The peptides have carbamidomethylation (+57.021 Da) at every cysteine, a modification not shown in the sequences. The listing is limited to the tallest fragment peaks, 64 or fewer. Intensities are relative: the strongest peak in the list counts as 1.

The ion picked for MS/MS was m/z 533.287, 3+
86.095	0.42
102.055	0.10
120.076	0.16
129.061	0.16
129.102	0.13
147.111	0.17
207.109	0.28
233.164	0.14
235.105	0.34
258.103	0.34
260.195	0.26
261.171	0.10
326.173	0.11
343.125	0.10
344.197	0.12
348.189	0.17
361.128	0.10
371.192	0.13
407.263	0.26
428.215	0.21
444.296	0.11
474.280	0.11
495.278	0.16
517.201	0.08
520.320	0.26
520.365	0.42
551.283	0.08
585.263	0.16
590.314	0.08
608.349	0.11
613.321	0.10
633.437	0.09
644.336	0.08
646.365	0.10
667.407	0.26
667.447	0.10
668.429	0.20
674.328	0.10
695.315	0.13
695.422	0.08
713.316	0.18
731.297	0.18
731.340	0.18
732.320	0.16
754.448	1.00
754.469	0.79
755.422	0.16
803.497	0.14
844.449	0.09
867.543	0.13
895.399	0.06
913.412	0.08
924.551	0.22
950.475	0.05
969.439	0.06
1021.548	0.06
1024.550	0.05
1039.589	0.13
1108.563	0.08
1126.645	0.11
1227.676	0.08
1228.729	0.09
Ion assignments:
147.11 → y1 +K
260.20 → y2 +L
407.26 → y3 +F
667.41 → y5 +FL
754.45 → y6 +S
867.54 → y7 +L
924.55 → y8 +G
1039.59 → y9 +D
1227.68 → y11 +TS
371.19 → b4
129.10 → y1-H2O
713.32 → b8-H2O
913.41 → b10-H2O
348.19 → int(LSF)
86.10 → imm. L/I
102.06 → imm. E
Peptide: AGEITSDGLSFLFLK
Reliability: confident, 99%
Other contenders: none in contention
Modifications: none; Chemical formula: C74H116N16O23; Bond coverage: 9 of 14; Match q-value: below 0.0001; Source protein: LINE-1 type transposase domain-containing protein 1 (L1TD1, Q5T7N2); Protein positions: 347-361; Species: Homo sapiens; Precursor neutral mass: 1596.839 Da

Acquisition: Taxonomy: Homo sapiens. Shotgun proteome profiling of a human induced pluripotent stem cell line using a long monolithic silica C18 column without prefractionation. Replicate injections were measured to build a protein database; no experimental comparison is designed. Digestion protease: trypsin. MS/MS acquired on TripleTOF 5600.